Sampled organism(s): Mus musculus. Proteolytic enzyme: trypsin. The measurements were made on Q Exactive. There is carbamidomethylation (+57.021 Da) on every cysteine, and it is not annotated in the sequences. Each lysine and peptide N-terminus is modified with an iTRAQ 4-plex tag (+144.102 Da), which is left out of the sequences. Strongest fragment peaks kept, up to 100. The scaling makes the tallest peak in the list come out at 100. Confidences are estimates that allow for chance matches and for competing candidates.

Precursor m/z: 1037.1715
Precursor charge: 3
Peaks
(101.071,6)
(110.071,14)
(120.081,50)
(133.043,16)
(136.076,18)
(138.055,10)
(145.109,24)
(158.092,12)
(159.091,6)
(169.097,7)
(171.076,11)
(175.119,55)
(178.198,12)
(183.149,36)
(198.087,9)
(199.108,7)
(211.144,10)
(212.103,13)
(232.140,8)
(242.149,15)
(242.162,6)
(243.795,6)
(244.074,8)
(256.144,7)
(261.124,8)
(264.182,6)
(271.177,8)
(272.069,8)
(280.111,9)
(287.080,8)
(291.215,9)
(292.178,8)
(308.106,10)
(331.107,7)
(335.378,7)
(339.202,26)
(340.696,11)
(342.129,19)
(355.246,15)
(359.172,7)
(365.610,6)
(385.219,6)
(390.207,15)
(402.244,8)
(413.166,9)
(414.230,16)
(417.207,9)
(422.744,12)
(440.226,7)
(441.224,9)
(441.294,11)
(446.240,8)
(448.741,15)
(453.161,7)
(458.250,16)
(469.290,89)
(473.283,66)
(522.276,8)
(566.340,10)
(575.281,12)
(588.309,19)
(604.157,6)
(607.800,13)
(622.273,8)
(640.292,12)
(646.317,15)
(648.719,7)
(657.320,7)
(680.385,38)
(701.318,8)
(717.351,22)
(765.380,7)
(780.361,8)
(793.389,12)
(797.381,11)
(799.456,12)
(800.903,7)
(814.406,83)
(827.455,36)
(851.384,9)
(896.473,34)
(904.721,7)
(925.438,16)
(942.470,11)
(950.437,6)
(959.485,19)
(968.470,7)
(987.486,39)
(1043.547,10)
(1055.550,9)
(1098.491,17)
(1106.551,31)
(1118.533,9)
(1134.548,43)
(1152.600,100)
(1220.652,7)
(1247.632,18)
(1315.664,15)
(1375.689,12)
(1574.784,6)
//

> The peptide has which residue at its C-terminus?
R = arginine.

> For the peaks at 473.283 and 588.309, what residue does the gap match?
It works out to 115.026, which fits aspartate (D) (residue mass 115.027).

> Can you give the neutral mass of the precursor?
3108.493 Da, obtained as 3 × (m/z − 1.00728).

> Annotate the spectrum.
101.071 = imm(Q); 120.081 = imm(F); 133.043 = imm(C(cam)); 136.076 = imm(Y); 145.109 = intact tag; 158.092 = y(1)-NH3; 175.119 = y(1); 183.149 = internal PL-CO; 211.144 = internal PL; 212.103 = internal NP; 242.149 = internal LQ; 242.162 = b(1); 261.124 = internal YP; 271.177 = y(2)-NH3; 280.111 = internal FC-CO; 308.106 = internal FC; 339.202 = internal PLQ; 342.129 = internal PED; 355.246 = b(2); 359.172 = internal PNF; 385.219 = y(3)-NH3; 402.244 = y(3); 413.166 = internal PEDA; 441.294 = a(3); 469.290 = b(3); 473.283 = y(4); 566.340 = b(4); 588.309 = y(5); 640.292 = internal PEDANL; 680.385 = b(5); 717.351 = y(6); 797.381 = y(7)-NH3; 799.456 = a(6); 814.406 = y(7); 827.455 = b(6); 925.438 = y(8)-NH3; 942.470 = y(8); 959.485 = a(7); 987.486 = b(7); 1055.550 = y(9); 1106.551 = a(8); 1134.548 = b(8); 1152.600 = y(10); 1247.632 = b(9); 1315.664 = y(11); 1375.689 = b(10); 1574.784 = y(14)

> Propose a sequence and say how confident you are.
PLNPNFCFLQCTSAYPLQPEDANLR, 99%

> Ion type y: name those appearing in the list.
y1, y3, y4, y5, y6, y7, y8, y9, y10, y11 and y14.

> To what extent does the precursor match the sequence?
Computed m/z 1037.1712, giving +0.2 ppm error.